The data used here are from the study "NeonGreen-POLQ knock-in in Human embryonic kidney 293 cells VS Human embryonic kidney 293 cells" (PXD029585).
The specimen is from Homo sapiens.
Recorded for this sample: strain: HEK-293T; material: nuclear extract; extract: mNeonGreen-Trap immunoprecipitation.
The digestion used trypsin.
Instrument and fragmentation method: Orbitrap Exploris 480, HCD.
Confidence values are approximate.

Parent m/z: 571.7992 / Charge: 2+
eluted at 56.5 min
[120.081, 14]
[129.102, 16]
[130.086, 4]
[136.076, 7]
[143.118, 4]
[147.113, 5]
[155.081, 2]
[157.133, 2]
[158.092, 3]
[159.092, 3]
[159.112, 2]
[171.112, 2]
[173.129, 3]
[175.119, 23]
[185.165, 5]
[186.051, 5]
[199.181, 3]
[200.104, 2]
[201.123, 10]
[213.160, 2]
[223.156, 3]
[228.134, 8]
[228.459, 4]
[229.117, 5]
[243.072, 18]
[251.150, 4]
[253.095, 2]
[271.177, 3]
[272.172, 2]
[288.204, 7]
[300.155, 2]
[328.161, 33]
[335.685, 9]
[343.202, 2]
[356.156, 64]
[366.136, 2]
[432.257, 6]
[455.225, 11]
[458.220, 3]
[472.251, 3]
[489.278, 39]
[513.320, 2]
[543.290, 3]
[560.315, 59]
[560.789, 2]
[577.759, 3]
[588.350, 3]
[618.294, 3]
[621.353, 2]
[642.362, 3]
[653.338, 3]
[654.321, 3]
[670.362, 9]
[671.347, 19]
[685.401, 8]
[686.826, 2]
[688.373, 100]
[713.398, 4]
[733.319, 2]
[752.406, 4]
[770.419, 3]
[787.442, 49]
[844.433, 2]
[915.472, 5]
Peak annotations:
m/z 175.12: y1 +R
m/z 472.25: y4 +PAE
m/z 543.29: y5 +A
m/z 671.35: b6
m/z 158.09: y1-NH3
m/z 455.23: y4-NH3
m/z 653.34: b6-H2O
m/z 654.32: b6-NH3
Rank 1: KERDAAPAER, probable
Mods: none | Monoisotopic mass: 1141.5840 Da | Intensity explained: 11% | Cleavages seen: 3 of 9 | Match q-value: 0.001 | Source protein: Putative transmembrane protein INAFM2 (INAFM2, P0DMQ5) | Measured neutral mass: 1141.584 Da